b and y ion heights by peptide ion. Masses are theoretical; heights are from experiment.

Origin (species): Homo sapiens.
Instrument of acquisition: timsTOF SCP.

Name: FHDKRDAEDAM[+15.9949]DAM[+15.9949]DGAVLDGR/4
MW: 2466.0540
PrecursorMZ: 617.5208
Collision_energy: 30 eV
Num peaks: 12
347.167 57 y3
460.251 90 y4
559.320 71 y5
593.268 68 b10(2+)
630.357 77 y6
687.378 30 y7
724.299 20 b12(2+)
759.818 63 b13(2+)
802.405 77 y8
833.335 100 b14(2+)
919.359 21 b16(2+)
954.878 72 b17(2+)

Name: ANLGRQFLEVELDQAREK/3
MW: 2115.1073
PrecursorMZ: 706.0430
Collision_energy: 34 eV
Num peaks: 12
356.193 38 b4
503.294 64 y4
512.294 43 b5
608.812 54 y10(2+)
629.333 63 b11(2+)
746.379 59 y6
787.421 44 b7
859.463 58 y7
909.479 100 y15(2+)
988.506 49 y8
1029.548 18 b9
1087.574 83 y9

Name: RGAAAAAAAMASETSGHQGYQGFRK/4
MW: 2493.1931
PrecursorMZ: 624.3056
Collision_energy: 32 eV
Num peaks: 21
318.185 33 y5(2+)
356.198 40 b9(2+)
421.719 60 b10(2+)
427.241 29 b5
498.278 30 b6
507.304 26 y4
560.786 33 y9(2+)
569.315 36 b7
589.297 34 y10(2+)
632.813 23 y11(2+)
640.353 50 b8
683.337 29 y12(2+)
711.390 100 b9
747.858 39 y13(2+)
791.374 27 y14(2+)
826.892 31 y15(2+)
842.430 23 b10
855.447 33 y7
927.931 33 y17(2+)
963.450 30 y18(2+)
983.506 26 y8

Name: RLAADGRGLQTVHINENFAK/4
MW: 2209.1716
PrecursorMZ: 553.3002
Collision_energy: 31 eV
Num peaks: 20
370.712 93 b7(2+)
412.267 53 b4
455.764 69 b9(2+)
479.261 26 y4
486.749 100 y8(2+)
519.794 66 b10(2+)
527.294 44 b5
570.318 59 b11(2+)
584.315 36 b6
608.304 45 y5
619.852 63 b12(2+)
688.381 39 b13(2+)
707.378 35 y12(2+)
722.347 26 y6
740.416 53 b7
744.923 70 b14(2+)
835.431 29 y7
866.466 52 b16(2+)
1038.580 27 b10
1071.558 36 y9

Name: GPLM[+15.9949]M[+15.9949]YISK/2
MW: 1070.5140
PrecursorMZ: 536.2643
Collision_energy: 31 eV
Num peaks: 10
268.166 67 b3
347.229 79 y3
415.201 100 b4
510.292 58 y4
562.236 47 b5
657.328 59 y5
725.300 42 b6
804.363 50 y6
838.384 42 b7
917.447 33 y7

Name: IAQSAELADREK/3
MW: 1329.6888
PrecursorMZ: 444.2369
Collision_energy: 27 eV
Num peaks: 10
400.219 85 b4
432.257 33 y3
466.246 74 y8(2+)
509.762 100 y9(2+)
547.283 87 y4
618.321 65 y5
731.405 54 y6
860.447 39 y7
931.484 45 y8
1018.516 18 y9

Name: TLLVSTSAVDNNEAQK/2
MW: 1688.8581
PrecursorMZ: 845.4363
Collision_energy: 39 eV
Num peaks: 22
215.139 68 b2
275.171 89 y2
328.223 100 b3
346.208 99 y3
427.292 62 b4
475.251 40 y4
514.324 42 b5
589.294 44 y5
615.371 46 b6
702.403 24 b7
703.337 34 y6
773.440 37 b8
818.364 68 y7
872.509 23 b9
917.432 76 y8
987.536 29 b10
988.469 58 y9
1075.501 44 y10
1176.549 27 y11
1263.581 46 y12
1362.650 31 y13
1475.734 34 y14

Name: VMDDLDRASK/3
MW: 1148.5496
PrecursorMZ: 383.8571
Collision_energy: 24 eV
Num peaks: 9
402.714 66 y7(2+)
460.228 91 y8(2+)
461.283 35 y4
525.748 74 y9(2+)
574.254 24 b5
576.310 68 y5
689.394 47 y6
804.421 53 y7
919.448 100 y8

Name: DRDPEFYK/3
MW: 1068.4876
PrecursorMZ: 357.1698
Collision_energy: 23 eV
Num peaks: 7
272.135 74 b2
310.176 89 y2
387.162 87 b3
457.245 55 y3
484.215 57 b4
586.287 100 y4
613.258 65 b5

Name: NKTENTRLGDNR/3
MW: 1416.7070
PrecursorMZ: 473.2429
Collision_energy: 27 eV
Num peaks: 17
243.145 24 b2
289.162 56 y2
344.193 13 b3
365.701 14 y6(2+)
416.225 23 y7(2+)
461.210 16 y4
473.235 100 b4
473.247 33 y8(2+)
537.768 36 y9(2+)
565.283 18 b10(2+)
574.294 11 y5
587.278 10 b5
588.292 22 y10(2+)
652.339 18 y11(2+)
688.326 10 b6
844.427 7 b7
1129.560 6 b10

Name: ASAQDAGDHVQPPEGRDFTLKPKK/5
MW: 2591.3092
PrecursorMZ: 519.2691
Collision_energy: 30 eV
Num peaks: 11
372.261 73 y3
473.199 58 b5
500.355 64 y4
595.356 86 y10(2+)
613.440 37 y5
659.878 100 y11(2+)
708.404 71 y12(2+)
756.930 68 y13(2+)
820.960 66 y14(2+)
861.556 34 y7
1046.988 8 b20(2+)